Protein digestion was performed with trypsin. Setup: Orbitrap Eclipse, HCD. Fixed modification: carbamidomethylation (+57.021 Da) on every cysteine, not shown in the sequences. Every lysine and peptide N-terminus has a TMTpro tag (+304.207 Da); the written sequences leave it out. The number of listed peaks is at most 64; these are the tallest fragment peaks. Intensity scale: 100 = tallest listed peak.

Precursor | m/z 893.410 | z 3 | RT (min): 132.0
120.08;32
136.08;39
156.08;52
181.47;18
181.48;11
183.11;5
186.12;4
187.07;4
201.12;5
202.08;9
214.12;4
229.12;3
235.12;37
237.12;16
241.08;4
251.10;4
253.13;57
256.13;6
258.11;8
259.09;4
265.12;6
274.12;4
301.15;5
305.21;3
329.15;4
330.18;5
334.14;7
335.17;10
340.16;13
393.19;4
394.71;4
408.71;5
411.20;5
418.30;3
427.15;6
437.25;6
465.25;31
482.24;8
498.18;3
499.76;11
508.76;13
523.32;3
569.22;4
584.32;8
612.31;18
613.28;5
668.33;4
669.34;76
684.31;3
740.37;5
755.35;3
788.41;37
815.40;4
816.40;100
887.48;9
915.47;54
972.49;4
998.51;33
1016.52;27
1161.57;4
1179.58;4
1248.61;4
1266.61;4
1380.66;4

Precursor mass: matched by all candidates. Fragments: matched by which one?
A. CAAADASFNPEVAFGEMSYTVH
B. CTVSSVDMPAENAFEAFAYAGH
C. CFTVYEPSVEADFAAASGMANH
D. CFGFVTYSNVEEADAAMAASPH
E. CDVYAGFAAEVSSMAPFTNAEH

D: CFGFVTYSNVEEADAAMAASPH. The counts of b and y ions that match are 2 for A, 2 for B, 3 for C, 17 for D and 2 for E.

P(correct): 99%
Fragment matches:
156.08	y1
253.13	y2
340.16	y3
411.20	y4
482.24	y5
613.28	y6
684.31	y7
755.35	y8
465.25	b1
612.31	b2
669.34	b3
816.40	b4
915.47	b5
1016.52	b6
1179.58	b7
1266.61	b8
1380.66	b9
235.12	y2-18
393.19	y4-18
998.51	b6-18
1161.57	b7-18
1248.61	b8-18
437.25	a1
584.32	a2
788.41	a4
887.48	a5
183.11	int. VT-18
186.12	int. NV-28
187.07	int. AD
201.12	int. VT
202.08	int. SN
214.12	int. NV
229.12	int. VE
237.12	int. TY-28
241.08	int. EE-18
251.10	int. YS
256.13	int. ASP
258.11	int. ADA
259.09	int. EE
265.12	int. TY
274.12	int. AAM
301.15	int. SNV
329.15	int. ADAA
120.08	immonium F
136.08	immonium Y
305.21	intact tag